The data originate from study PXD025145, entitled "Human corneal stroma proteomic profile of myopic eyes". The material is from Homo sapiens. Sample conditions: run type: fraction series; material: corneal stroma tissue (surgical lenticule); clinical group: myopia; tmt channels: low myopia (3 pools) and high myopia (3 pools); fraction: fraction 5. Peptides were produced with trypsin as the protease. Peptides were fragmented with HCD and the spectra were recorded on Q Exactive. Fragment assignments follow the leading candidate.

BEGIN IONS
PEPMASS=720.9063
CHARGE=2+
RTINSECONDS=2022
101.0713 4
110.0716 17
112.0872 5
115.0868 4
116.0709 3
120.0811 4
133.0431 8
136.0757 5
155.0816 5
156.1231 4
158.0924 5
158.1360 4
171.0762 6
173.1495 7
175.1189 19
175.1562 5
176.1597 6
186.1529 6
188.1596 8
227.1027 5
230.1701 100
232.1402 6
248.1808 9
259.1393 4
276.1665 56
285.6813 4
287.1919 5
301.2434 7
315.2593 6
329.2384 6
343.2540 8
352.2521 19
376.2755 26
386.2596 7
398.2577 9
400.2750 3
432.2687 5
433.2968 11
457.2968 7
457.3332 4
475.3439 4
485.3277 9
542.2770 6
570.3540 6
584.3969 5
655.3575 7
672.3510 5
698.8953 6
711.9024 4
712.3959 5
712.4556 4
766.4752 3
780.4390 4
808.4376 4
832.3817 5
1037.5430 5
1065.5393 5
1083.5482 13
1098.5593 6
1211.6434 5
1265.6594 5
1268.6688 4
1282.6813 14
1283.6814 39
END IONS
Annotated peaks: y1 at 376.28 | y7 at 1098.56 | b1 at 343.25 | b2 at 457.30 | b5 at 808.44 | b7 at 1065.54 | a1 at 315.26 | a5 at 780.44 | a7 at 1037.54 | precursor-H2O++ at 711.90 | precursor-NH3++ at 712.40 | Q immonium at 101.07 | whole tag at 230.17
Suggested sequence: (tmt)-LNVTEQEK(tmt) with a sodium ion in place of a proton (+21.982 Da); the site is not settled (0.35)
Observed mass: 1439.798 Da